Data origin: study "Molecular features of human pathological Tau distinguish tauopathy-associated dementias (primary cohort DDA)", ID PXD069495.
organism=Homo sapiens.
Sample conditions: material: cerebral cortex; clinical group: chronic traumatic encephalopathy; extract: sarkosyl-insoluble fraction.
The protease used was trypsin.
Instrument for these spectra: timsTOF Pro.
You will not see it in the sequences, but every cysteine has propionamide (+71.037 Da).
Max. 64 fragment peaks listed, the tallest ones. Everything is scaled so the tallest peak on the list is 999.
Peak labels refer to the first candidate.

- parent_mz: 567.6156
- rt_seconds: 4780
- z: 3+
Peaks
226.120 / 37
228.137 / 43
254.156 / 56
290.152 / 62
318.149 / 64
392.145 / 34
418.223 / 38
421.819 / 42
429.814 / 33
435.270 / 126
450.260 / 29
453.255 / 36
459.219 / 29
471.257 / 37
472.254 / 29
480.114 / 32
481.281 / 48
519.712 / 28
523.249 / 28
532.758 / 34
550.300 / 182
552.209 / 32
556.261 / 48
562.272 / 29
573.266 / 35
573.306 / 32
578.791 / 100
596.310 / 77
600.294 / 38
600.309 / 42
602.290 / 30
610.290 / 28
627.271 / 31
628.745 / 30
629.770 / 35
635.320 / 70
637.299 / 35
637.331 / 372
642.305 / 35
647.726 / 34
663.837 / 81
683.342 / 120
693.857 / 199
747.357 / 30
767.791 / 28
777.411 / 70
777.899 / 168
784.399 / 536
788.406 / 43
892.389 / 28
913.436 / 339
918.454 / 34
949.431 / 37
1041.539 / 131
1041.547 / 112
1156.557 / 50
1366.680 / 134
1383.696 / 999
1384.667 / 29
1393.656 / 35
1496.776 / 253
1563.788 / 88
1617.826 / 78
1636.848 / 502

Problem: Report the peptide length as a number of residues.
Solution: 15 residues.

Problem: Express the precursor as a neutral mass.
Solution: Computed: 1699.825 Da. Method: (m/z − 1.00728) × 3.

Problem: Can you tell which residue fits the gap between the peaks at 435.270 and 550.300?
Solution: Between the peaks lies a gap of 115.030, matching aspartate (D), for which the residue mass is 115.027.

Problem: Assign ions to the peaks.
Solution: y3 +IFR (435.270), y4 +D (550.300), y5 +S (637.331), y6 +F (784.399), y7 +E (913.436), y8 +K (1041.539), y9 +D (1156.557), y9(2+) (578.791), y10(2+) +L (635.320), y11(2+) +G (663.837), y12 +G (1383.696), y13 +I (1496.776), y14(2+) +G (777.411), b3 +M[Oxidation]GI (318.149), b8 (788.406), b9(2+) +E (459.219), b10(2+) +F (532.758), y12-NH3 (1366.680), y12-H2O(2+) (683.342), b6-CH4SO (481.281), a3 (290.152)

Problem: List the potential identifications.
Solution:
- M[Oxidation]GIGGLDKEFSDIFR: 99%

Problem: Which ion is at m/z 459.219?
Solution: That peak, m/z 459.219, is b9(2+): the first 9 residues (MGIGGLDKE), charge 2+.